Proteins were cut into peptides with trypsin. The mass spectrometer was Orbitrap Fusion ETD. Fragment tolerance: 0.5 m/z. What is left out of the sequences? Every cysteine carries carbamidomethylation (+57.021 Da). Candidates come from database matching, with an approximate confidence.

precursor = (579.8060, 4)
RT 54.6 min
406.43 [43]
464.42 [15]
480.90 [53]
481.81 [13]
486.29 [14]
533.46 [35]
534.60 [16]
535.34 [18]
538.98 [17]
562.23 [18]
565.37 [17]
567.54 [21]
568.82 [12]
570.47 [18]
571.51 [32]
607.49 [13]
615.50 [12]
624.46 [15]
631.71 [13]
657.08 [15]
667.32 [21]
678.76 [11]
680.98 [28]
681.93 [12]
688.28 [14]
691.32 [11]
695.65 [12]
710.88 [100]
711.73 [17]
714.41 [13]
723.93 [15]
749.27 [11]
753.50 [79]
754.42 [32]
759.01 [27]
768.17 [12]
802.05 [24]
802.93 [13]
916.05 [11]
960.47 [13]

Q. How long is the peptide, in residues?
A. A total of 20 residues.

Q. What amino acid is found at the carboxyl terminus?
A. Arginine [R].

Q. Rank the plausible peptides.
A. ARDDYKTLINAEDPPMIVVR (0.99)

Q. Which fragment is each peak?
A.
406.43: y7++
486.29: y4
538.98: b9++
631.71: b11++
714.41: y6
749.27: b6 or y19+++
753.50: b13++
802.05: b14++
916.05: b16++

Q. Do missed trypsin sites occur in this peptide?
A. Number missed: 2, directly after R2 and K6.

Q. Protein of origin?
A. Ras GTPase-activating-like protein IQGAP1 (Iqgap1, Q9JKF1), residues 851 to 870.